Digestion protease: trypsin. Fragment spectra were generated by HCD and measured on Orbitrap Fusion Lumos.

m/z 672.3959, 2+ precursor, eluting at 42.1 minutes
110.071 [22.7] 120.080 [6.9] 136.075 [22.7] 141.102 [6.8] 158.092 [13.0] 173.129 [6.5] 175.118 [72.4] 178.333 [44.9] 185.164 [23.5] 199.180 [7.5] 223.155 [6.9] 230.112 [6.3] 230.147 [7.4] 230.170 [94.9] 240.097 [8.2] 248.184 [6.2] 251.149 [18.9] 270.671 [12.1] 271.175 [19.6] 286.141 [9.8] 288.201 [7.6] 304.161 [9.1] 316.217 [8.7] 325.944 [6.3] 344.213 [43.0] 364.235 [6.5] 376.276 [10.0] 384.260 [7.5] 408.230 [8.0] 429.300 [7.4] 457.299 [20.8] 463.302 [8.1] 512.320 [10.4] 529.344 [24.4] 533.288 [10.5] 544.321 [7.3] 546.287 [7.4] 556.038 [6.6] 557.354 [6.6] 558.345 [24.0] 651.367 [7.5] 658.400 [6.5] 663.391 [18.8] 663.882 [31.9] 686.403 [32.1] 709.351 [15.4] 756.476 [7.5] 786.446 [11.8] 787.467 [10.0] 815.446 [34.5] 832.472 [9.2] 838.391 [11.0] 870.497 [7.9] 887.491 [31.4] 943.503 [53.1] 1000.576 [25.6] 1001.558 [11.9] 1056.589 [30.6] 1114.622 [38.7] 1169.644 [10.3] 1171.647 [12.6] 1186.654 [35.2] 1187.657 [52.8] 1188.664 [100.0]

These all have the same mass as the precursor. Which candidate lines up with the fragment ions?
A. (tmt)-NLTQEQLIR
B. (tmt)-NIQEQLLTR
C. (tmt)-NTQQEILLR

A, namely (tmt)-NLTQEQLIR. Count of matched b and y ions: 13 for A, 5 for B and 6 for C.

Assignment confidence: secure
Matched peaks:
m/z 158.092: y1-NH3
m/z 175.118: y1
m/z 230.112: internal TQ
m/z 230.170: whole tag
m/z 271.175: y2-NH3
m/z 288.201: y2
m/z 316.217: a1
m/z 344.213: b1
m/z 384.260: y3-NH3
m/z 429.300: a2
m/z 457.299: b2
m/z 512.320: y4-NH3
m/z 529.344: y4
m/z 558.345: b3
m/z 663.391: parent-H2O^2+
m/z 663.882: parent-NH3^2+
m/z 686.403: b4
m/z 786.446: y6
m/z 815.446: b5
m/z 887.491: y7
m/z 943.503: b6
m/z 1000.576: y8
m/z 1056.589: b7